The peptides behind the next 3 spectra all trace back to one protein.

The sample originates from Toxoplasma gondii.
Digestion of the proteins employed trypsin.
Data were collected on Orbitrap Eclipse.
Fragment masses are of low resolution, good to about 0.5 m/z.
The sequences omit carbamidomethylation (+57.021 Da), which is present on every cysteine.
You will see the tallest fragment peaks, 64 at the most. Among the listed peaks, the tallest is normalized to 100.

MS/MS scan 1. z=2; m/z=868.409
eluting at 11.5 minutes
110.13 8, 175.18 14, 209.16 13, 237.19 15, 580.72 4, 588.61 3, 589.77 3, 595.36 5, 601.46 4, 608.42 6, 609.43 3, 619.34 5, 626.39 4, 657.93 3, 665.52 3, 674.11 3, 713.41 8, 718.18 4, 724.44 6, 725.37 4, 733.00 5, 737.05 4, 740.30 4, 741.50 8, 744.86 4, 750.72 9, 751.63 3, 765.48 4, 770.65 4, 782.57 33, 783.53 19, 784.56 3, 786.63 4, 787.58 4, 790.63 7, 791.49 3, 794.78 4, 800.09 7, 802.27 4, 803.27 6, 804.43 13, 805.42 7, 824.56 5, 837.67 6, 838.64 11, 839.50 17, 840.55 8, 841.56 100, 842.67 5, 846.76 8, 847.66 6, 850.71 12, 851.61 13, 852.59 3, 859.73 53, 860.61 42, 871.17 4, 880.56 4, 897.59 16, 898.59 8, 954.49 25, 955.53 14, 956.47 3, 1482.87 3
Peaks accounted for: 175.18 [y1], 209.16 [a2], 237.19 [b2], 595.36 [b5], 724.44 [b6], 750.72 [y13^2], 765.48 [y7-NH3], 782.57 [y7], 783.53 [y7+i], 800.09 [y14^2], 839.50 [b7], 840.55 [b7+i], 859.73 [precursor-H2O^2], 880.56 [y8-NH3], 897.59 [y8], 898.59 [y8+i], 954.49 [b8], 955.53 [b8+i]
Proposed sequence: HVTQEEDDGTGHVRR - 0.99

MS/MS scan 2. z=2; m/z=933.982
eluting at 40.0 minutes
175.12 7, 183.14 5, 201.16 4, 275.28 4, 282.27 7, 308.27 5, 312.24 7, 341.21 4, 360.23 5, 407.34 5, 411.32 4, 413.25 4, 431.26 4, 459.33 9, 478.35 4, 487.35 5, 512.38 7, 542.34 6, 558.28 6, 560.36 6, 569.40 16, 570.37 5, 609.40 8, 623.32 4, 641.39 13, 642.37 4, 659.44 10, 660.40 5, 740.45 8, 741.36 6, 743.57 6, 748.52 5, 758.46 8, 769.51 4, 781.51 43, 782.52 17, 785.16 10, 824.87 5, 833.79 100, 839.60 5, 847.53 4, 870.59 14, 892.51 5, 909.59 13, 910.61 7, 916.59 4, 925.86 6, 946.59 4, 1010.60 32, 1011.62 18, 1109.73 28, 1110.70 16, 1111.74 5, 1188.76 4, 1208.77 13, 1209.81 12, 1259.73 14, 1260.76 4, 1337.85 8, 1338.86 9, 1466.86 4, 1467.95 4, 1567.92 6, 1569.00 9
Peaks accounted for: 175.12 [y1], 183.14 [b2-H2O], 201.16 [b2], 282.27 [b3-H2O], 312.24 [y2], 411.32 [y3], 569.40 [y5], 570.37 [y5+i], 641.39 [b6-H2O], 659.44 [b6], 660.40 [b6+i], 740.45 [b7-H2O], 758.46 [b7], 781.51 [y7], 782.52 [y7+i], 833.79 [y15^2], 839.60 [b8-H2O], 892.51 [y8-NH3], 909.59 [y8], 910.61 [y8+i], 1010.60 [y9], 1011.62 [y9+i], 1109.73 [y10], 1110.70 [y10+i], 1208.77 [y11], 1337.85 [y12], 1338.86 [b13-NH3], 1466.86 [y13], 1467.95 [y13+i], 1567.92 [y14]
Proposed sequence: VTVTEEVVTQPDGTVHR - 0.99

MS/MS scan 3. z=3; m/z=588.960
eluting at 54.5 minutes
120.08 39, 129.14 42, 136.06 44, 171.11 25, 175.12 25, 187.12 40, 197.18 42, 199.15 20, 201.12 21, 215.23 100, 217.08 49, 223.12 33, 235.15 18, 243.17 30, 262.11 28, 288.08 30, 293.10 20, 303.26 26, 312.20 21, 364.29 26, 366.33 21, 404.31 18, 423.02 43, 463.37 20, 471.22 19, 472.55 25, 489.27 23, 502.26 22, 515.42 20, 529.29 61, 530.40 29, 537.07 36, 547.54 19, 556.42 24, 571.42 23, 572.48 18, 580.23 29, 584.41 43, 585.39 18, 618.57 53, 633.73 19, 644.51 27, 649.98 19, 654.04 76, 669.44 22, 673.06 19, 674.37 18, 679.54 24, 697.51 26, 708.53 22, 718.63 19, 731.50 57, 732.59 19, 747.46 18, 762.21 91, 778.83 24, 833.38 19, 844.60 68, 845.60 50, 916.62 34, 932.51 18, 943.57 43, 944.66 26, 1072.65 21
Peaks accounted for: 136.06 [Imm-Y], 175.12 [y1], 215.23 [a2], 243.17 [b2], 303.26 [y2], 312.20 [b3-H2O], 366.33 [y6^2], 423.02 [y7^2], 472.55 [y8^2], 529.29 [y4], 537.07 [y9^2], 618.57 [y10^2], 644.51 [y5], 654.04 [y11^2], 718.63 [y12^2], 731.50 [y6], 732.59 [y6+i], 762.21 [y13^2], 844.60 [y7], 943.57 [y8], 944.66 [y8+i], 1072.65 [y9]
Proposed sequence: EISEAYEVLSDPEKR - 0.99

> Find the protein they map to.
DnaJ domain-containing protein (TGME49_313400, A0A125YKK9).

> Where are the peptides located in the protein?
EISEAYEVLSDPEKR (55-69), VTVTEEVVTQPDGTVHR (244-260), HVTQEEDDGTGHVRR (261-275).

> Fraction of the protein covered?
Residues covered: 47; residues in the protein: 293; coverage: 16%.